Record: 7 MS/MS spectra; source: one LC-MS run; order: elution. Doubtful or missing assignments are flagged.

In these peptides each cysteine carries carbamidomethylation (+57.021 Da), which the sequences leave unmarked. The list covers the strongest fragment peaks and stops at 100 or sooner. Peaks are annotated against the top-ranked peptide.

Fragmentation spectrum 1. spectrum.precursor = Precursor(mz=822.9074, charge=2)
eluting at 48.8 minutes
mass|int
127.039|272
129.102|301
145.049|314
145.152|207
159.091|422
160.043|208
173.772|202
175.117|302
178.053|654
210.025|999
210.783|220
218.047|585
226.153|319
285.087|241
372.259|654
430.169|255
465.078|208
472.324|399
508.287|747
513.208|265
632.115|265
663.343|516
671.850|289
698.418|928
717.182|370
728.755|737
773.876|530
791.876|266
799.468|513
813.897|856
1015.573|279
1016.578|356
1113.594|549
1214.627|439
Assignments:
y3	372.259
y7	698.418
y8	799.468
y11	1113.594
y12	1214.627
y13(2+)	671.850
b3	430.169
y1-H2O	129.102
y13-NH3(2+)	663.343
b4-H2O	513.208
precursor-NH3(2+)	813.897
W immonium	159.091
Suggested sequence: WDQTADQTPGATPKK with an M+1 precursor [probable, 90%]

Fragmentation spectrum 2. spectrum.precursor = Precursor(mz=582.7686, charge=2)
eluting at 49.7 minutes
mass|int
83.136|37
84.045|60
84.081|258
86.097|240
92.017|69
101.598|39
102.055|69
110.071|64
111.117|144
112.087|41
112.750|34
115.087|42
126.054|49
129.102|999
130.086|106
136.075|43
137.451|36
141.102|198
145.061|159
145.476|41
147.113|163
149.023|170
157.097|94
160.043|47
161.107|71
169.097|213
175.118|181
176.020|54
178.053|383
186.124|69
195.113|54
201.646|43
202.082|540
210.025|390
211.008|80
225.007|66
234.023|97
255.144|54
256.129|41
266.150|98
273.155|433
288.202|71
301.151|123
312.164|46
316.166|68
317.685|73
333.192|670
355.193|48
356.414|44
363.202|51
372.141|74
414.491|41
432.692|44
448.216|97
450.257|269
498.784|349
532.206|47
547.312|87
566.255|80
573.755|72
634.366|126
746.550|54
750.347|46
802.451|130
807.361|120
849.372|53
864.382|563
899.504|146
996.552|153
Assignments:
y1	147.113
y2	333.192
y3	448.216
y6	750.347
y7	807.361
y8	864.382
y8(2+)	432.692
b2	145.061
b3	202.082
b4	301.151
y1-H2O	129.102
y1-NH3	130.086
y2-NH3	316.166
a4	273.155
K-NH3 immonium	84.081
Suggested sequence: SGGVGGSNTN(+0.98)WK [probable, 95%]

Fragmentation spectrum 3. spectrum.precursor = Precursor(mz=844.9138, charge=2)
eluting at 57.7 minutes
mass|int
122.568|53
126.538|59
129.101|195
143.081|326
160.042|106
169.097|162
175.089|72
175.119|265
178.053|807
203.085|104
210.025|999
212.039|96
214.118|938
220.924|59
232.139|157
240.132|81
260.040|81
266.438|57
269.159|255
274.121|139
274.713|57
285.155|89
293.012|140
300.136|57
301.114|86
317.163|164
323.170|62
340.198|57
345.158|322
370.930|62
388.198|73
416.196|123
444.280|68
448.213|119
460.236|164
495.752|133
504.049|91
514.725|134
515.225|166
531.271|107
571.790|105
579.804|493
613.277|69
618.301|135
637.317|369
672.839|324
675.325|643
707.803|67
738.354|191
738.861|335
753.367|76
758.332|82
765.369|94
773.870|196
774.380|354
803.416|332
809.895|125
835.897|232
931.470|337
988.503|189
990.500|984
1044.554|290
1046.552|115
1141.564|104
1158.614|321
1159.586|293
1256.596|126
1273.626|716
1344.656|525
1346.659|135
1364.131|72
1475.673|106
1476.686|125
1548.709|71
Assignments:
y1	175.119
y4	460.236
y5	531.271
y6	618.301
y7	675.325
y8	803.416
y9	931.470
y10	1044.554
y11	1158.614
y11(2+)	579.804
y12	1273.626
y12(2+)	637.317
y13	1344.656
y13(2+)	672.839
y14(2+)	738.354
y15(2+)	773.870
b2	143.081
b3	214.118
b4	345.158
b5	416.196
y11-NH3	1141.564
y12-NH3	1256.596
y15-NH3(2+)	765.369
a4	317.163
a5	388.198
precursor-H2O(2+)	835.897
int(AM-CO)	175.089
int(AM)	203.085
int(AAM)	274.121
int(AN(+0.98)N)	301.114
y14(2+) 13C	738.861
Suggested sequence: AAAMAN(+0.98)NLQKGSAGPMR [favoured, 65%] / AAAMANN(+0.98)LQKGSAGPMR [outside chance, 35%]

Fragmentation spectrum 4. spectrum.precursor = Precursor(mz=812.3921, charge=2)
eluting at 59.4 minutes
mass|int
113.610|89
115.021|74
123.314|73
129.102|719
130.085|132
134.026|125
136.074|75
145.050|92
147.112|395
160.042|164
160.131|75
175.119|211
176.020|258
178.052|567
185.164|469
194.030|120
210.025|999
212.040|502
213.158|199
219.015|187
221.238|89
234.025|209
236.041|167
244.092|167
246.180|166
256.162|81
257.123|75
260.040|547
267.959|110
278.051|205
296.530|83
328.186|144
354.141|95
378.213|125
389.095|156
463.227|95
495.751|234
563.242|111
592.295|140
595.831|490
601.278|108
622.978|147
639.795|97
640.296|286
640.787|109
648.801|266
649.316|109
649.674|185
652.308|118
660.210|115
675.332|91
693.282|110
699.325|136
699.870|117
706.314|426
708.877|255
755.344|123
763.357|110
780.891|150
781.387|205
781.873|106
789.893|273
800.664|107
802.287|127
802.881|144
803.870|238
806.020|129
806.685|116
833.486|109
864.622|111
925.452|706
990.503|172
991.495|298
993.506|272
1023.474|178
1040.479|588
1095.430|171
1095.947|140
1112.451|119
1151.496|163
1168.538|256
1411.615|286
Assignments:
y1	147.112
y5	755.344
y7	925.452
y7(2+)	463.227
y8	1040.479
y9	1168.538
y10(2+)	648.801
y11	1411.615
y11(2+)	706.314
b2	213.158
b3	328.186
b6	699.325
y1-H2O	129.102
y1-NH3	130.085
y10-H2O(2+)	639.795
a2	185.164
precursor-NH3(2+)	803.870
Y immonium	136.074
Suggested sequence: VIDQQN(+0.98)GLYRCEK [secure, 99%]

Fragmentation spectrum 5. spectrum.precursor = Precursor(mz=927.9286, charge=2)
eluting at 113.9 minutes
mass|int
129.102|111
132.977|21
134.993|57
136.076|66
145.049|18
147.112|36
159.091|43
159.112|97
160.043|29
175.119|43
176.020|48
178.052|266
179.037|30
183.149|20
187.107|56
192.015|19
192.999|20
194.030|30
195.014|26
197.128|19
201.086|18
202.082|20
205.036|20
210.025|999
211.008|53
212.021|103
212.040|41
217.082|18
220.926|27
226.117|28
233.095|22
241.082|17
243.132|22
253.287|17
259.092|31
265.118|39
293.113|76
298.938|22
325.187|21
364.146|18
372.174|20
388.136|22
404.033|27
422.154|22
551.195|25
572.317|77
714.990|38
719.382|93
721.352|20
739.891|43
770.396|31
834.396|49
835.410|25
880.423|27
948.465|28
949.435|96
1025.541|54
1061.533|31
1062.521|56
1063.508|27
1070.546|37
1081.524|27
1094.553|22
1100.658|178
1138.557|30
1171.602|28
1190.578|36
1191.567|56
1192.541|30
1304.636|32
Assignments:
y1	175.119
y5	572.317
y6	719.382
y8	949.435
y9	1062.521
y10	1191.567
y11	1304.636
b2	293.113
b3	422.154
b4	551.195
a2	265.118
Y immonium	136.076
Suggested sequence: YEEELEIN(+0.98)DFPQTAR [secure, 98%]

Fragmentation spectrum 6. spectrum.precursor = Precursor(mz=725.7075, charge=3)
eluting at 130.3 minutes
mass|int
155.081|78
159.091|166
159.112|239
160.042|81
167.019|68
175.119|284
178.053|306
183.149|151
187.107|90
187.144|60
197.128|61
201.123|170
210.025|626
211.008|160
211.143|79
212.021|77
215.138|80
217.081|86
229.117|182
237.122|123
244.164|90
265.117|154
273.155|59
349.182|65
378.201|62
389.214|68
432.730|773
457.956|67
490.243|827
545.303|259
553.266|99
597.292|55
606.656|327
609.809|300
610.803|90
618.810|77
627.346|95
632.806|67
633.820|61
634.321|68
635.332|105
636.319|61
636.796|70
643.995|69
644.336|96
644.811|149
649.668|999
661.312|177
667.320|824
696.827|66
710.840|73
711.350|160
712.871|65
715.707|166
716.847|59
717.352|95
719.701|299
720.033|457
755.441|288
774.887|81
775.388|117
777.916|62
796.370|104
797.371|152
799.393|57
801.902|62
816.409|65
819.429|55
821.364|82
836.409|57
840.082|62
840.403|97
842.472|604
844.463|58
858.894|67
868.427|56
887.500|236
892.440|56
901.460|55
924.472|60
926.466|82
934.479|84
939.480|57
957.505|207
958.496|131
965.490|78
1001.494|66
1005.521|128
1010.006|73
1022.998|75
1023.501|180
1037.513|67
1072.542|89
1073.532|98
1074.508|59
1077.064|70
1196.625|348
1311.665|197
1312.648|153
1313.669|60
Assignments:
y1	175.119
y3	349.182
y5	545.303
y5(2+)	273.155
y7	755.441
y8	842.472
y9(2+)	490.243
y12(2+)	644.811
y14(2+)	774.887
y16(3+)	606.656
y17(3+)	649.668
b2	229.117
b5	627.346
b7	887.500
b10	1196.625
b11(2+)	667.320
b12(2+)	710.840
y17-NH3(2+)	965.490
y18-NH3(2+)	1022.998
a2	201.123
precursor-H2O(3+)	719.701
precursor-NH3(3+)	720.033
y14(2+) 13C	775.388
y18-NH3(2+) 13C	1023.501
Suggested sequence: IDELRLFPPDDSPLPVSSR + a sodium ion in place of a proton (+21.982 Da) (site open) [probable, 90%]

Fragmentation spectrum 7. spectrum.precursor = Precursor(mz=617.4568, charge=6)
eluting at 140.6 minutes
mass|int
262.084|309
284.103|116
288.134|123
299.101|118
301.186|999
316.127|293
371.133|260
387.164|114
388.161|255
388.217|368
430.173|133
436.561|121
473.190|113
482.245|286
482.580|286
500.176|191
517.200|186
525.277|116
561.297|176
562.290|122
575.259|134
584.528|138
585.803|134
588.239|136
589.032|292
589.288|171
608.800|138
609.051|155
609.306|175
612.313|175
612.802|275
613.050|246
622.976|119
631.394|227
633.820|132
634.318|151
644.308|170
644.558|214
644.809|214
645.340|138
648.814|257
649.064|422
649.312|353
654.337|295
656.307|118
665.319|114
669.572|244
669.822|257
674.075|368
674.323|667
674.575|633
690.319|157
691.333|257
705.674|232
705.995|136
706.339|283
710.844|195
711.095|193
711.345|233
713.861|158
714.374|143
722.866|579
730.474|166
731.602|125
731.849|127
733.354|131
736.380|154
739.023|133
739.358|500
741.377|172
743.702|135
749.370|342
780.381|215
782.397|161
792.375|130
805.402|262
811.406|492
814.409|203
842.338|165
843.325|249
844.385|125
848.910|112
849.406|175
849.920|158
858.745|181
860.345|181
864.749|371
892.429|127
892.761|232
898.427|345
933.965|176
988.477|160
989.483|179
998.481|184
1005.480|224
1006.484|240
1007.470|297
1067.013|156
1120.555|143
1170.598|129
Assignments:
y3	301.186
y4	388.217
y5	525.277
y6	612.313
y11	1170.598
y11(2+)	585.803
y12(2+)	654.337
y12(3+)	436.561
y13(2+)	722.866
y13(3+)	482.245
y14(2+)	780.381
y15(2+)	848.910
y17(2+)	933.965
y17(3+)	622.976
y18(2+)	998.481
y19(2+)	1067.013
y20(3+)	749.370
y21(3+)	782.397
y22(3+)	811.406
y23(3+)	864.749
y24(3+)	898.427
b3	388.161
b4	517.200
b5	588.239
b8	860.345
y13-H2O(2+)	713.861
y18-H2O(2+)	989.483
b3-NH3	371.133
b4-NH3	500.176
b8-H2O	842.338
b8-NH3	843.325
int(WEA)	387.164
int(NWE)	430.173
y13(3+) 13C	482.580
y15(2+) 13C	849.406
Suggested sequence: SNWEAGNTFTCSVLHEGLHN(+0.98)HHTEKSLSHSPGK [probable, 95%]

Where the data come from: The study covers Homo sapiens and Mus musculus. Protease: trypsin. The instrument was Q Exactive.